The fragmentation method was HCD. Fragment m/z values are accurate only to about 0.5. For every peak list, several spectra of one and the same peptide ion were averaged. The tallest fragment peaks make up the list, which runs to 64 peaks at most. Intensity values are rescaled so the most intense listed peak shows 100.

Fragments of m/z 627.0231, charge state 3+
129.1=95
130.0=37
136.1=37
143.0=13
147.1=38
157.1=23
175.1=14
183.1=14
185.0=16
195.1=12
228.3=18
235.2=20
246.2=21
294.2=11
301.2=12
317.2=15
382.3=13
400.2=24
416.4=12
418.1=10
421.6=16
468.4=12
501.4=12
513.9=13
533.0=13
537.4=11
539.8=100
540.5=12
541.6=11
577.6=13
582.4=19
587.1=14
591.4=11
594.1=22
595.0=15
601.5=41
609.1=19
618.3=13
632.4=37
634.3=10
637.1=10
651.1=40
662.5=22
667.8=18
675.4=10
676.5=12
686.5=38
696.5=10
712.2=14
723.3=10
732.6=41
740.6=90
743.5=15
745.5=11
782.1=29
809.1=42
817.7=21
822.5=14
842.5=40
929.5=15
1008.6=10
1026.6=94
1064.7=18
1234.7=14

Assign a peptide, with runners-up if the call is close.
VYHGVLQRPVNAEVAVK
Est. probability: 0.99
Could also be: -

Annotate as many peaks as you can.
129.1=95 y1-H2O+
130.0=37 unassigned
136.1=37 imm Y
143.0=13 unassigned
147.1=38 y1+
157.1=23 unassigned
175.1=14 unassigned
183.1=14 unassigned
185.0=16 unassigned
195.1=12 unassigned
228.3=18 y2-H2O+
235.2=20 a2+
246.2=21 y2+
294.2=11 unassigned
301.2=12 unassigned
317.2=15 y3+
382.3=13 b3-H2O+
400.2=24 b3+
416.4=12 y4+
418.1=10 unassigned
421.6=16 unassigned
468.4=12 b8-H2O++
501.4=12 unassigned
513.9=13 unassigned
533.0=13 unassigned
537.4=11 unassigned
539.8=100 y15+++
540.5=12 unassigned
541.6=11 unassigned
577.6=13 unassigned
582.4=19 unassigned
587.1=14 unassigned
591.4=11 unassigned
594.1=22 y16+++
595.0=15 unassigned
601.5=41 unassigned
609.1=19 unassigned
618.3=13 unassigned
632.4=37 b11++
634.3=10 unassigned
637.1=10 unassigned
651.1=40 unassigned
662.5=22 y12++
667.8=18 b12++
675.4=10 unassigned
676.5=12 unassigned
686.5=38 unassigned
696.5=10 unassigned
712.2=14 y13++
723.3=10 unassigned
732.6=41 b13++
740.6=90 y14++
743.5=15 unassigned
745.5=11 unassigned
782.1=29 b14++
809.1=42 y15++
817.7=21 b15++
822.5=14 unassigned
842.5=40 unassigned
929.5=15 unassigned
1008.6=10 unassigned
1026.6=94 unassigned
1064.7=18 unassigned
1234.7=14 unassigned

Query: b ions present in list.
b3, b11, b12, b13, b14 and b15.

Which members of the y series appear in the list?
y1, y2, y3, y4, y12, y13, y14, y15 and y16.

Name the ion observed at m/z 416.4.
mz=416.4; ion=y4+; description=the last 4 residues (VAVK), charge 1+